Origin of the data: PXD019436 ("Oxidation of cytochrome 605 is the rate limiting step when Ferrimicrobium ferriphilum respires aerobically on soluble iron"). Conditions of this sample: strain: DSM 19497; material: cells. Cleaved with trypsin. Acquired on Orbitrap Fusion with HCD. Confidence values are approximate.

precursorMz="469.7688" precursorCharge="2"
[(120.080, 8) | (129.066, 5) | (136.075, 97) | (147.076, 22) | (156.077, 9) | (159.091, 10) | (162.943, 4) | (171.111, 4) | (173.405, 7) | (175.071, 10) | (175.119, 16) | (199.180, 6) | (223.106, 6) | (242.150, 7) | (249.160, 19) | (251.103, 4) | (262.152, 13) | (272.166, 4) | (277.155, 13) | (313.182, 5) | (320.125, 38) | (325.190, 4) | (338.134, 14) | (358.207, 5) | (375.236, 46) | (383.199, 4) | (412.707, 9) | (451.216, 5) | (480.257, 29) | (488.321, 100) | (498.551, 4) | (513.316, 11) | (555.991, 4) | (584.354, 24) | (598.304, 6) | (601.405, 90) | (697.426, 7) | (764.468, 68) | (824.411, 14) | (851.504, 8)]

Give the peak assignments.
immonium Y (136.075), a2 (147.076), b2 (175.071), y1 (175.119), int(SY-CO) (223.106), int(YL-CO) (249.160), int(SY) (251.103), y2 (262.152), int(YL) (277.155), b3-H2O (320.125), b3 (338.134), y3-NH3 (358.207), y3 (375.236), b4 (451.216), y4 (488.321), y5 (601.405), y6 (764.468), y7 (851.504)

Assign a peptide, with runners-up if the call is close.
SSYLILSR (firm, 99%)

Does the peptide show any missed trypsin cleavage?
None were missed.

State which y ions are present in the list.
y1, y2, y3, y4, y5, y6 and y7.

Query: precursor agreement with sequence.
We calculate m/z 469.7689, so the error is -0.2 ppm.

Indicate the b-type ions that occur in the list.
b2, b3 and b4.